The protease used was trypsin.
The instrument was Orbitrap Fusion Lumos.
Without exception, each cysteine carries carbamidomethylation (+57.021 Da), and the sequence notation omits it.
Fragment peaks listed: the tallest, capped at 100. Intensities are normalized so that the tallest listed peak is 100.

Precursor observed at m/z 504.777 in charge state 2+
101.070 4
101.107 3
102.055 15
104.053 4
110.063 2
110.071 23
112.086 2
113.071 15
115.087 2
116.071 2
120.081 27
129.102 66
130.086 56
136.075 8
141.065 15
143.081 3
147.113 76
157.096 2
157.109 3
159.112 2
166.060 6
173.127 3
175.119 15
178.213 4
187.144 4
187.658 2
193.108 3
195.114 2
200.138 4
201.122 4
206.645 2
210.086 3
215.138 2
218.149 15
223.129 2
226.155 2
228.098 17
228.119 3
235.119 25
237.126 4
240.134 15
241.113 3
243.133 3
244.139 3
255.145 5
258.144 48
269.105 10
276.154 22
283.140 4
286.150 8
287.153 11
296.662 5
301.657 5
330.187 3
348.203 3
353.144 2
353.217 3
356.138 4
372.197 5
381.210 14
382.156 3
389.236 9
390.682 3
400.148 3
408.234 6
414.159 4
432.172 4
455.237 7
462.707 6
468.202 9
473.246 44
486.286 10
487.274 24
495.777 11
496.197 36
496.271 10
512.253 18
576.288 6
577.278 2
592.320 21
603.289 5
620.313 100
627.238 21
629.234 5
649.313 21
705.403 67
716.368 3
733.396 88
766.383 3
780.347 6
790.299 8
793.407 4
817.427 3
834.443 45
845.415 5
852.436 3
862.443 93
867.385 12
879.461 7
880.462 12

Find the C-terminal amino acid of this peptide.
K = lysine.

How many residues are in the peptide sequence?
8 amino acid residues.

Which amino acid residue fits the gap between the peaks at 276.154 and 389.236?
That is a gap of 113.082, so it matches leucine or isoleucine (L/I) (residue mass 113.084).

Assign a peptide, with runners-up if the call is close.
RSQTFLEK
Probability correct: 99%

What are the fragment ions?
m/z 101.070: imm. Q
m/z 101.107: imm. K
m/z 102.055: imm. E
m/z 112.086: imm. R-17
m/z 120.081: imm. F
m/z 129.102: y1-18
m/z 130.086: y1-17
m/z 147.113: y1
m/z 215.138: int(LE-28)
m/z 228.119: b4-18(2+)
m/z 237.126: b4(2+)
m/z 243.133: int(LE)
m/z 244.139: b2
m/z 258.144: y2-18
m/z 276.154: y2
m/z 301.657: b5-18(2+)
m/z 372.197: b3
m/z 389.236: y3
m/z 455.237: b4-18
m/z 473.246: b4
m/z 592.320: a5
m/z 603.289: b5-17
m/z 620.313: b5
m/z 705.403: a6
m/z 716.368: b6-17
m/z 733.396: b6
m/z 834.443: a7
m/z 845.415: b7-17
m/z 852.436: y7
m/z 862.443: b7